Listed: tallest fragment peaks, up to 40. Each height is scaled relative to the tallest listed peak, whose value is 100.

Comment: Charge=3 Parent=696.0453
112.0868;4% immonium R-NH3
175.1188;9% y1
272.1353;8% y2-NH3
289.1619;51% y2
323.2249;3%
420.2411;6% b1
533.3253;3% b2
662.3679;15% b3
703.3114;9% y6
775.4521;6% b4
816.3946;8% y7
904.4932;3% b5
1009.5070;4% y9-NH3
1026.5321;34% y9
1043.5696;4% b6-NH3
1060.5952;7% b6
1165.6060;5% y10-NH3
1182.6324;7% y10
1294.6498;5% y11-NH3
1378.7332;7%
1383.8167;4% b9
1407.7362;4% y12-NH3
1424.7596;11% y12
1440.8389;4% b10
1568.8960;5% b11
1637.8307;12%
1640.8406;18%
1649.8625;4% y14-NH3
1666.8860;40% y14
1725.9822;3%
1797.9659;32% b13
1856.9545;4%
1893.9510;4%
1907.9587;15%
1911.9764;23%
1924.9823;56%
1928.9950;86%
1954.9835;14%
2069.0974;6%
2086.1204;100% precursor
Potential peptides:
1. [+304.2071]-DLEIERPILGQNDNR, probability 99%
Mods: a TMTpro tag on the N-terminus; Calculated monoisotopic mass: 2085.1139 Da; Error: +0.1 ppm; Share of listed intensity explained: 61%; Backbone bonds with an ion: 12 of 14; Precursor neutral mass: 2085.114 Da; Stretches of unproven order: P7-I8, N12-D13

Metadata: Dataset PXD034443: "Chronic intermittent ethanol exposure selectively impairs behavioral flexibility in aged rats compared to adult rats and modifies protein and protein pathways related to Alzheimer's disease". In terms of species, the sample is from Rattus norvegicus. Recorded for this sample: material: hippocampus; time: aged (70 weeks old at start); tmt mix: ethanol gavage and water gavage rats; fraction: 16. Digestion of the proteins employed trypsin. Acquisition instrument: Q Exactive HF.